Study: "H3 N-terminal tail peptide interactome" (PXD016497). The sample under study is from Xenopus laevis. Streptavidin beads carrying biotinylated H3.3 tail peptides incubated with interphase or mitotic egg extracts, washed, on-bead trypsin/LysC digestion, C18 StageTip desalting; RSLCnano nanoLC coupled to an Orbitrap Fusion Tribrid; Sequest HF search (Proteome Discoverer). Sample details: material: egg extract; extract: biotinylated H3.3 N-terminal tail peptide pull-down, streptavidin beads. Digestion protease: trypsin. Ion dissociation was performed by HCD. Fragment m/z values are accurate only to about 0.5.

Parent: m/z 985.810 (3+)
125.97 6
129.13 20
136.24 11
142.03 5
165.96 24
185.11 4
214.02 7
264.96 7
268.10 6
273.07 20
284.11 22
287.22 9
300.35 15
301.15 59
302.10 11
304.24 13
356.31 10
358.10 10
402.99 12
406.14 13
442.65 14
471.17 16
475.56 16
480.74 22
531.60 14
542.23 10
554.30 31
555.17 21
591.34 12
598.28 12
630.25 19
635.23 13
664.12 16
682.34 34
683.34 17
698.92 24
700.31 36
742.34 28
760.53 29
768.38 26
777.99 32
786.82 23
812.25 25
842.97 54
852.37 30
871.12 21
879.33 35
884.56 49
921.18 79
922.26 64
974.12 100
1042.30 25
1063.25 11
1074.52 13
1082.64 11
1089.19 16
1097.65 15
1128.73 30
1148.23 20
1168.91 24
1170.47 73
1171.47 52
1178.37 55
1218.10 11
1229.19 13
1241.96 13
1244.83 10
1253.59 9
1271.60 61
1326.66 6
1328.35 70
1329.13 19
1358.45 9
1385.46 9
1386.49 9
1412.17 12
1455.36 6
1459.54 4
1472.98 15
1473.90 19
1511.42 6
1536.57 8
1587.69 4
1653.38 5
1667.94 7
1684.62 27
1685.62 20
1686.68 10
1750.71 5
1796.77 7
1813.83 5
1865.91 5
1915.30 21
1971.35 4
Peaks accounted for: 304.24: y2 +ER, 554.30: y4 +SY, 406.14: y6++ +QE, 974.12: y7 +Y, 1170.47: y9 +PV, 1385.46: y11 +NT, 1587.69: y13 +DS, 1128.73: y20++, 1178.37: y21++ +V, 1241.96: y22++ +K, 1328.35: y24++ +GD, 358.10: b3 +YHG, 700.31: b6 +DKV, 742.34: b14++, 1326.66: b24++, 682.34: b6-H2O, 1865.91: b18-NH3, 273.07: a2, 301.15: b2 or b5++, 842.97: y14++ or b16++, 1042.30: b10 or y18++, 1253.59: b12-H2O or y10-H2O, 1271.60: y10 or b12, 1684.62: y14 or b16, 1171.47: y9 isotope, 1386.49: y11 isotope
What it could be: {"YHGDKVATIGTKPDSNTPVYQESYER": 0.99}
Modifications: none | Explained intensity: 43% | Backbone bonds with an ion: 13 of 25 | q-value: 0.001 | Measured neutral mass: 2954.408 Da | Cleavage: one end was not made by the enzyme | Residues the ladder does not order: Y1-H2, A7-P13, N16-T17, P18-V19, Q21-E22, S23-Y24, E25-R26